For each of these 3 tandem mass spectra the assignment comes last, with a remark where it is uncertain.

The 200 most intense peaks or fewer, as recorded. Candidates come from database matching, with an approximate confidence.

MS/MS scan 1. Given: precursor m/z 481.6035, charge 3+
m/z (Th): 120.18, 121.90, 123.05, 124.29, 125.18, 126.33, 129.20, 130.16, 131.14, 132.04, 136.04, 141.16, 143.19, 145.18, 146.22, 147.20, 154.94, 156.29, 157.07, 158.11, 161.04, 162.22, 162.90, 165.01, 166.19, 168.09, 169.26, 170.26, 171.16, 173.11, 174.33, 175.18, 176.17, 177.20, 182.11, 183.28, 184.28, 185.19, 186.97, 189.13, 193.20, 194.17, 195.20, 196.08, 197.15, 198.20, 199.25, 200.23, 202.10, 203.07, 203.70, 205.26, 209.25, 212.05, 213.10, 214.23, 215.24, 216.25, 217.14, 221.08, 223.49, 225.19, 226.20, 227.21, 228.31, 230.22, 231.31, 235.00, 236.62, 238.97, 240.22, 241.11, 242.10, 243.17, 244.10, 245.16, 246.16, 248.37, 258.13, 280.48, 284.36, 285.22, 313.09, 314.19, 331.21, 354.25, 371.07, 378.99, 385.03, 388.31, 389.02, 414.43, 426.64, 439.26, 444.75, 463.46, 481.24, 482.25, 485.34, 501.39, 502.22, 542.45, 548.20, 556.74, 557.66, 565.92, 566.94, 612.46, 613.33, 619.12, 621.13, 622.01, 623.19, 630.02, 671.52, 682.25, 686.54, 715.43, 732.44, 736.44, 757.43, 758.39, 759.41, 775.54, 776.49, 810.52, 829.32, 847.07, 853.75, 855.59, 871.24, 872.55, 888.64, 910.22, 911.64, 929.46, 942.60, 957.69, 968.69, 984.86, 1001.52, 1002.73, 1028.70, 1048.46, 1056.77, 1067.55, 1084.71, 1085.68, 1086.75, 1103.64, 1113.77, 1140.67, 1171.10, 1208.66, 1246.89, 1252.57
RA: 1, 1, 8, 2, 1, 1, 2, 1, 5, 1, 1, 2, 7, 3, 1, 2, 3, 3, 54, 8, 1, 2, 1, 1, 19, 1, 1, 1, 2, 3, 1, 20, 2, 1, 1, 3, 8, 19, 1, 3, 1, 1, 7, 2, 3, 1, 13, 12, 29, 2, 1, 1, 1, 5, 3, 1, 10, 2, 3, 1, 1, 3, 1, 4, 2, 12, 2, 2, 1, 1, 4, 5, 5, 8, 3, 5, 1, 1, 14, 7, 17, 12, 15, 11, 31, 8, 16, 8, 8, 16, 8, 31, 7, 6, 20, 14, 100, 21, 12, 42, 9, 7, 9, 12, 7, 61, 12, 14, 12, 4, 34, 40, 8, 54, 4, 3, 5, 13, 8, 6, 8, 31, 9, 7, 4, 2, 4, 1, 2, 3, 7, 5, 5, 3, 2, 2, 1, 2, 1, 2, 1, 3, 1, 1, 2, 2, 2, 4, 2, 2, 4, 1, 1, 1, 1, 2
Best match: ALQELISELDRR
Estimated confidence: firm
What each peak is:
m/z 175.18: y1
m/z 331.21: y2
m/z 166.19: y2++
m/z 280.48: y4++
m/z 775.54: y6
m/z 388.31: y6++
m/z 888.64: y7
m/z 444.75: y7++
m/z 501.39: y8++
m/z 565.92: y9++
m/z 630.02: y10++
m/z 686.54: y11++
m/z 185.19: b2
m/z 157.07: a2 or y1-H2O
m/z 313.09: b3 or y2-H2O
m/z 556.74: b10++ or y9-H2O++
m/z 776.49: y6 13C

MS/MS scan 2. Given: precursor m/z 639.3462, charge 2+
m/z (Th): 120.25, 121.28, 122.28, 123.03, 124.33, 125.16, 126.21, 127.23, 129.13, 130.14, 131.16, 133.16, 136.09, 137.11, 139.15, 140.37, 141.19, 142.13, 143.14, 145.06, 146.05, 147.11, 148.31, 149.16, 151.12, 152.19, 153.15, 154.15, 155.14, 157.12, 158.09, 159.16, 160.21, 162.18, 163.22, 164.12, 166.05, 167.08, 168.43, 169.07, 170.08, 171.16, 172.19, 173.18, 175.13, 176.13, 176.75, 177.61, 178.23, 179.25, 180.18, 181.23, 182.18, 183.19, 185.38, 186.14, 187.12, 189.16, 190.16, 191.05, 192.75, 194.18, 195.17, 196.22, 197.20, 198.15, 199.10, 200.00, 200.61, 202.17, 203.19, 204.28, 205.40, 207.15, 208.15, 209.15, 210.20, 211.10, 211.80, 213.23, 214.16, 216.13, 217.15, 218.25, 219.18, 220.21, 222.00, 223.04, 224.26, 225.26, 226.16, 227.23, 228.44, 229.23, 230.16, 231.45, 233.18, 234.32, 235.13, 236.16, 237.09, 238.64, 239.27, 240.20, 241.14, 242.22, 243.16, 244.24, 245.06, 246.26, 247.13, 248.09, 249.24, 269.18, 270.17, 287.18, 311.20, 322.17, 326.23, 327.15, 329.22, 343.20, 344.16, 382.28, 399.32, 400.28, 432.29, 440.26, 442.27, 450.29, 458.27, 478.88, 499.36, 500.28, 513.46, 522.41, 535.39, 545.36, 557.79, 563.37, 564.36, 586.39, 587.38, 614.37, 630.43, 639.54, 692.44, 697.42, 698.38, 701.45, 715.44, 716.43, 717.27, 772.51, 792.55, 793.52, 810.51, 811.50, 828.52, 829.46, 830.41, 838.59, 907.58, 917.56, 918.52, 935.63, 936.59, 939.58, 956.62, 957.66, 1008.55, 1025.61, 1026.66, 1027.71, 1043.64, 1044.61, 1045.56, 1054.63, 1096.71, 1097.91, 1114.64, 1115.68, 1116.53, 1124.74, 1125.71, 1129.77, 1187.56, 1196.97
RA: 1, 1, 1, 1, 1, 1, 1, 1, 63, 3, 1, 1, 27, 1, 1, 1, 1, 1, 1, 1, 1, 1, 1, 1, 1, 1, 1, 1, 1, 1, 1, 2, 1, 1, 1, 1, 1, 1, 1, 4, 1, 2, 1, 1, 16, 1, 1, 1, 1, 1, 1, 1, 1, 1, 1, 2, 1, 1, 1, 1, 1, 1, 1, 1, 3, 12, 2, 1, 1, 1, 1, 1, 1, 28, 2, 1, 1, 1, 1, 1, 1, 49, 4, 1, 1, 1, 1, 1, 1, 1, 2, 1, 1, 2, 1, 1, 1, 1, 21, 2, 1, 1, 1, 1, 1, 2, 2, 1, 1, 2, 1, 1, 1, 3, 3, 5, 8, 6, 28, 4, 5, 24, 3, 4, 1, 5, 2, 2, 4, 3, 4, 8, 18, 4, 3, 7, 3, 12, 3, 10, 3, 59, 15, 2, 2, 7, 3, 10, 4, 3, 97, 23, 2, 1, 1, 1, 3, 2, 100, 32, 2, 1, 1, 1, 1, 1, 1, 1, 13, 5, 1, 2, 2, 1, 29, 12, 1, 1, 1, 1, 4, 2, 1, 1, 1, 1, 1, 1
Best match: KLSEQELQFR
Estimated confidence: firm
What each peak is:
m/z 175.13: y1
m/z 322.17: y2
m/z 450.29: y3
m/z 563.37: y4
m/z 692.44: y5
m/z 329.22: b3
m/z 458.27: b4
m/z 586.39: b5
m/z 715.44: b6
m/z 828.52: b7
m/z 956.62: b8
m/z 432.29: y3-H2O
m/z 545.36: y4-H2O
m/z 311.20: b3-H2O
m/z 697.42: b6-H2O
m/z 810.51: b7-H2O
m/z 630.43: precursor-H2O++
m/z 564.36: y4 13C
m/z 587.38: b5 13C
m/z 716.43: b6 13C
m/z 829.46: b7 13C
m/z 957.66: b8 13C

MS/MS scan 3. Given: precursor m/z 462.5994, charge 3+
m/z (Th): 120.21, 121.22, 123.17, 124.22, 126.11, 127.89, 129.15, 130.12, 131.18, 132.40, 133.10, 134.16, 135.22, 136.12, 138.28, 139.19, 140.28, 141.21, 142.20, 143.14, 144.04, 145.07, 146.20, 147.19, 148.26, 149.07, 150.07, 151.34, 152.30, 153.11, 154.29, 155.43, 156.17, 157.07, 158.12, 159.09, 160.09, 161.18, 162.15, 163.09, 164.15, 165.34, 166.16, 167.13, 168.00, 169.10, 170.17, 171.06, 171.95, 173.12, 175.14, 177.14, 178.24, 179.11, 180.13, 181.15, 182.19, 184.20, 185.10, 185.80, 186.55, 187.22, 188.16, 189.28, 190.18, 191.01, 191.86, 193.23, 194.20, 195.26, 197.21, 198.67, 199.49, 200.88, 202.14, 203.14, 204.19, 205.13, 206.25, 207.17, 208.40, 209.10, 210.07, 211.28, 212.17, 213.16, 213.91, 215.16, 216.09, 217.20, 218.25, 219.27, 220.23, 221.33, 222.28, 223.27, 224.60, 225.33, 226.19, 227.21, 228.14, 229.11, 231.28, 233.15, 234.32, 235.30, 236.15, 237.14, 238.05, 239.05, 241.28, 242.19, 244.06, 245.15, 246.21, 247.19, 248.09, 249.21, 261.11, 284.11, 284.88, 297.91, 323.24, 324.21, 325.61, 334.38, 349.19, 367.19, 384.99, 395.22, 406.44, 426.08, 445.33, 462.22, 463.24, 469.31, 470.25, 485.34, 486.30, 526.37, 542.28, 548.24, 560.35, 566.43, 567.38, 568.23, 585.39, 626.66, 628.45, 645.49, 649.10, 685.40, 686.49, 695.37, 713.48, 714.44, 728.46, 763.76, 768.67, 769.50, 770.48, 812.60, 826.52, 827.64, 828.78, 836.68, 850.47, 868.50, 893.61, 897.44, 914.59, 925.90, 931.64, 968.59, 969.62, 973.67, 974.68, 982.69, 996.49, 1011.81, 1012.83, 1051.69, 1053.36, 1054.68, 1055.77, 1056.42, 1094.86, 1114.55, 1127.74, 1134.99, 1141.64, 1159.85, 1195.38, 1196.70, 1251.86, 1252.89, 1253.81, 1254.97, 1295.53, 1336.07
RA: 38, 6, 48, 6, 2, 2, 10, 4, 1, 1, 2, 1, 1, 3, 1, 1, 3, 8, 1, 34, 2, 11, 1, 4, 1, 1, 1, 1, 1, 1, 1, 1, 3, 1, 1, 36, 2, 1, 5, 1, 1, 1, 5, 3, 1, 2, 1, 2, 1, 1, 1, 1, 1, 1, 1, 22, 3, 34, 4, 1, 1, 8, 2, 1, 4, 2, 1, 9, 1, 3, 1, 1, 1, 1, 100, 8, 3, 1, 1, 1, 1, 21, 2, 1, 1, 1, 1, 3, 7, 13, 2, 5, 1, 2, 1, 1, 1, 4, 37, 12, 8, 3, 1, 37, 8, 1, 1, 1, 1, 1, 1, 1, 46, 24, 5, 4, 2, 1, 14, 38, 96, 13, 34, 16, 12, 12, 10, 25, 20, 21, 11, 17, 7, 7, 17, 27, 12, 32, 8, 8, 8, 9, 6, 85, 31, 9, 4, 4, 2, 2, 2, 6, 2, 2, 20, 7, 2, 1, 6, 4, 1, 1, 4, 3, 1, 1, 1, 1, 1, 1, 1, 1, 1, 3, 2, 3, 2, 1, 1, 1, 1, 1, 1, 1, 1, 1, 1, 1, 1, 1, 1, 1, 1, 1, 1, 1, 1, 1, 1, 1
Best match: no reliable match

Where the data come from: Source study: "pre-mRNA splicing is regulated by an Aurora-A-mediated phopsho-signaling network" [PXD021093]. Species: Homo sapiens. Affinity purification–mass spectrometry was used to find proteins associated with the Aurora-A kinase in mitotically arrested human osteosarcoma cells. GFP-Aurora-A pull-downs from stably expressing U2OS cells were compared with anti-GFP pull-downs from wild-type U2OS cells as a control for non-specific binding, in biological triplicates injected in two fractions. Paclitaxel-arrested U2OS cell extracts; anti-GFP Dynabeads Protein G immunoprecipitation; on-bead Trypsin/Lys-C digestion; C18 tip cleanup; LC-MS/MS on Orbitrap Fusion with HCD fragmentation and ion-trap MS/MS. The proteins underwent trypsin digestion. The measurements were made on Orbitrap Fusion. Fragment masses are of low resolution, good to about 0.5 m/z.